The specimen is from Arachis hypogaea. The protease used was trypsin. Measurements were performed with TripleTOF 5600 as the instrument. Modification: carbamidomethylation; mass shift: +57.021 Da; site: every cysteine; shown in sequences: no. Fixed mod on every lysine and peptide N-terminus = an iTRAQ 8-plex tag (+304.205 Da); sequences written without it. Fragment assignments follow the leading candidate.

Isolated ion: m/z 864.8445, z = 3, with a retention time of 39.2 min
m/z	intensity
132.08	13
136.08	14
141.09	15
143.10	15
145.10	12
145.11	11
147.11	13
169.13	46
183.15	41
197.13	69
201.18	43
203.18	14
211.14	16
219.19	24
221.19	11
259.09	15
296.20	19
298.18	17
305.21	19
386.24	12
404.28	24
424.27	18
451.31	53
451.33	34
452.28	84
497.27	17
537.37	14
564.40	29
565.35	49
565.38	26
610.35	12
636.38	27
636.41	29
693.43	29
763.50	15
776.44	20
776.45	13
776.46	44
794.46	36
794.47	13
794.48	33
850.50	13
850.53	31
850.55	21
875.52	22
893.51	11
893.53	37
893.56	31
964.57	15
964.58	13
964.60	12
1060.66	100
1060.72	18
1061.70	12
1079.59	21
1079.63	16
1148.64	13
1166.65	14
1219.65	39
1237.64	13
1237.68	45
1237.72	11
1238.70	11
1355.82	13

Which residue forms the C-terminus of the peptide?
K, lysine.

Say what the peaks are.
ion	m/z
y_1	451.33
y_2	564.40
y_4	763.50
y_5	850.53
y_7	1060.66
y_14++	850.50
b_1	452.28
b_2	565.35
b_3	636.41
b_4	693.43
b_5	794.47
b_6	893.53
b_7	964.58
b_8	1079.59
b_9	1166.65
b_10	1237.68
b_5-H2O	776.46
b_6-H2O	875.52
b_9-H2O	1148.64
b_10-H2O	1219.65
a_2	537.37
int. PV-CO	169.13
int. PV	197.13
int. PVV	296.20
int. PISAQ	497.27
int. PISAQL	610.35

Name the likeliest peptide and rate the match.
FIAGTVADSAPVVPISAQLK - firm

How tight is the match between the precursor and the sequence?
We calculate m/z 864.8455, so the error is -1.2 ppm.

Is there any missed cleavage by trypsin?
No missed sites.